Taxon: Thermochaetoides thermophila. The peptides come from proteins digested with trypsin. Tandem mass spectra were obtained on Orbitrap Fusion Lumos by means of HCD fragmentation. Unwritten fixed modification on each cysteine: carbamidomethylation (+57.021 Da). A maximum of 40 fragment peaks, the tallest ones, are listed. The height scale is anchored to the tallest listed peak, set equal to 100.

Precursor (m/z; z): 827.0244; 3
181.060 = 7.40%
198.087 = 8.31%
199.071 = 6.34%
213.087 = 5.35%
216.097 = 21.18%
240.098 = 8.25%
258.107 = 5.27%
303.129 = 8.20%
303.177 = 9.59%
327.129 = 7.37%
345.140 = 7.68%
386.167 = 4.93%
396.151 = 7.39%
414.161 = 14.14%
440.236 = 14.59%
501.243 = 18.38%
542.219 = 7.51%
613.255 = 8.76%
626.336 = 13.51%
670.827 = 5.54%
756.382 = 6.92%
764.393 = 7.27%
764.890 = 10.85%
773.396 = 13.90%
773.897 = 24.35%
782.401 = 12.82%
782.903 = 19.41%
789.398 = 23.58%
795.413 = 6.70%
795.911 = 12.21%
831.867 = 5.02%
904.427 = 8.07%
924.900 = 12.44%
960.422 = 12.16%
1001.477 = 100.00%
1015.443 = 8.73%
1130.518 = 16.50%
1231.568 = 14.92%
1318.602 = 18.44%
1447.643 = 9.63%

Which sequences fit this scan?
{"ESSQQAGESQESTEPDYSVHQR": 0.98}

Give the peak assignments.
303.177 = y2; 440.236 = y3; 626.336 = y5; 789.398 = y6; 904.427 = y7; 1001.477 = y8; 501.243 = y8^2+; 1130.518 = y9; 1231.568 = y10; 1318.602 = y11; 1447.643 = y12; 831.867 = y14^2+; 924.900 = y16^2+; 960.422 = y17^2+; 1015.443 = y18-H2O^2+; 199.071 = b2-H2O; 414.161 = b4-H2O; 542.219 = b5-H2O; 613.255 = b6-H2O; 198.087 = int SQ-H2O; 213.087 = int PD; 216.097 = int SQ; 240.098 = int QE-H2O; 258.107 = int QE; 303.129 = int SSQ; 327.129 = int ESQ-H2O; 345.140 = int ESQ; 386.167 = int QAGE

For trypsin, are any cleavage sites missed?
No, none.

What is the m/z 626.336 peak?
The signal at m/z 626.336 is annotated y5: the last 5 residues (SVHQR), charge 1+.